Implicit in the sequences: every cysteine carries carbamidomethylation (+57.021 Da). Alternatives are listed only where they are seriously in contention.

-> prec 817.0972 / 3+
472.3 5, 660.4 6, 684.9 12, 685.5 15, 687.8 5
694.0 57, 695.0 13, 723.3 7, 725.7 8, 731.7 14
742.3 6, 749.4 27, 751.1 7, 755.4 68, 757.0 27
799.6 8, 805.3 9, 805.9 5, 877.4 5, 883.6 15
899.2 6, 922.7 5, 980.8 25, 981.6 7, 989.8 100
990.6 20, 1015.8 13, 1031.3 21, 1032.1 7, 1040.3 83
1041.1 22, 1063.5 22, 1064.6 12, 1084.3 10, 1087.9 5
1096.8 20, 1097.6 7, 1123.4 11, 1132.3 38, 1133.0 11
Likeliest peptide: SVAITPDHLEPRLSIIATDHTY
Confidence in the match: 0.90
Other candidates: none
PTMs: none
Monoisotopic mass: 2448.2649 Da
Error: +2.0 ppm
Intensity explained: 65%
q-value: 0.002
Species: Homo sapiens
Neutral mass: 2448.270 Da
Residues whose order the peaks leave open: S1-V2, P6-D7, H8-E10, P11-D19
Ions assigned:
y12(2+)	694.0
y15(2+)	883.6
y17(2+)	989.8
y18(2+)	1040.3
y19(2+)	1096.8
y19(3+)	731.7
y20(2+)	1132.3
y20(3+)	755.4
b5	472.3
b10	1063.5
b19(2+)	1015.8
b20(2+)	1084.3
b21(3+)	757.0
y12-18(2+)	684.9
b10+i	1064.6

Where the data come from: The sample comes from Homo sapiens. The sample: method: Orbitrap Fusion Lumos, chymotrypsin digest, CID. The proteins underwent chymotrypsin digestion. Precursor fragmentation: CID. MS2 resolution: low (0.5 m/z tolerance).